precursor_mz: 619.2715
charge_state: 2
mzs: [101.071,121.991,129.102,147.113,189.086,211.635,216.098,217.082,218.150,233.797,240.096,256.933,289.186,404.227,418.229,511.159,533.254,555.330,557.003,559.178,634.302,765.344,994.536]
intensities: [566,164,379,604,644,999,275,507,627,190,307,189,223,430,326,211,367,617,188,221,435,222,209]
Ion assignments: y1 147.113; y2 218.150; y3 289.186; y4 418.229; y5 533.254; y6 634.302; y7 765.344; b2 217.082; y1-H2O 129.102; a2 189.086; Q immonium 101.071
Best candidate: SEQQMTN[Deamidated]EAAK
Confidence in the match: confident, 99%
Other contenders: none
Modified residues: deamidation on N7
Molecular formula: C48H80N14O22S
Precursor error: -0.6 ppm
Matched intensity: 55%
From protein: Coproheme decarboxylase (chdC, P39645)
Species: Bacillus subtilis
Precursor neutral mass: 1236.528 Da

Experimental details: Source species: Bacillus subtilis subsp. subtilis str. 168. Recorded for this sample: strain: 168. Protein cleavage by trypsin. Instrument | Q Exactive.